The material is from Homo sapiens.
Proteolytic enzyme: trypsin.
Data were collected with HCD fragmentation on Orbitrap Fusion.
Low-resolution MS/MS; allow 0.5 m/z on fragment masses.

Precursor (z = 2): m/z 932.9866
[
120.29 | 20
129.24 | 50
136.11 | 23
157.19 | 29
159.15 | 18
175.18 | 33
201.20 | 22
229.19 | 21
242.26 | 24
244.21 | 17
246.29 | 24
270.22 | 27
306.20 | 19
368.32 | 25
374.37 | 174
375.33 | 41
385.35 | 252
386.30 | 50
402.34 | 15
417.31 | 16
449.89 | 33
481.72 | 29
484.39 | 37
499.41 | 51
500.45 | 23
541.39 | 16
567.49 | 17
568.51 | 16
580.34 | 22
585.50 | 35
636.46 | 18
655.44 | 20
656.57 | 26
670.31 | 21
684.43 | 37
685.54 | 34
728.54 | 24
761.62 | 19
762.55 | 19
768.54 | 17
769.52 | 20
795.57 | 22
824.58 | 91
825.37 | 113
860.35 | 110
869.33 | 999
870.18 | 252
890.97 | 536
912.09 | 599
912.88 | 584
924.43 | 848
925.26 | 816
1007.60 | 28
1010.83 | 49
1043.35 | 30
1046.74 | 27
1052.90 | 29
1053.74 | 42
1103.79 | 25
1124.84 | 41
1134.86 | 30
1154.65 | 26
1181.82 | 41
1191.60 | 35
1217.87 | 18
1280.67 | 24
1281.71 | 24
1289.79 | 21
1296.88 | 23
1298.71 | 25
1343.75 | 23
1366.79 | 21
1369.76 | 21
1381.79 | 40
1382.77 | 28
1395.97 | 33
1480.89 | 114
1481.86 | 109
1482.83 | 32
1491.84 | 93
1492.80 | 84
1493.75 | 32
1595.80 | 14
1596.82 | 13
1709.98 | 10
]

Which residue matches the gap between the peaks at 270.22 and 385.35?
Gap 115.13: aspartate (D), residue mass 115.03.

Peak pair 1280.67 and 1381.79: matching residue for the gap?
With a residue mass of 101.05, threonine (T) matches the gap of 101.12.

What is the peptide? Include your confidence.
* RLDVTVQSFGWSDRAK [99%]

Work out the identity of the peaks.
imm F 120.29
imm W 159.15
y2-NH3+ 201.20
a2+ 242.26
b2+ 270.22
b3-NH3+ 368.32
y3+ 374.37
y3+ iso1 375.33
b3+ 385.35
b3+ iso1 386.30
b4+ 484.39
b5+ 585.50
a6+ 656.57
b6+ 684.43
y6+ 762.55
b7-NH3+ 795.57
b14++ 824.58
b15++ 860.35
precursor-H2O++ 924.43
b9+ 1046.74
y9+ 1053.74
b10+ 1103.79
y10+ 1181.82
y11+ 1280.67
b11+ 1289.79
y12+ 1381.79
y12+ iso1 1382.77
y13+ 1480.89
y13+ iso1 1481.86
b13+ 1491.84
b13+ iso1 1492.80

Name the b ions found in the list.
b2, b3, b4, b5, b6, b9, b10, b11, b13, b14 and b15.

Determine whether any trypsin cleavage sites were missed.
n = 2; after R1 and R14.

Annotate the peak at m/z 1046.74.
The peak at m/z 1046.74 is the ion b9+, which here means the first 9 residues (RLDVTVQSF), charge 1+.

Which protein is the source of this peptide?
Protein FAM98A (FAM98A, Q8NCA5), residues 225 to 240 (not unique: other genes encoding it, 1).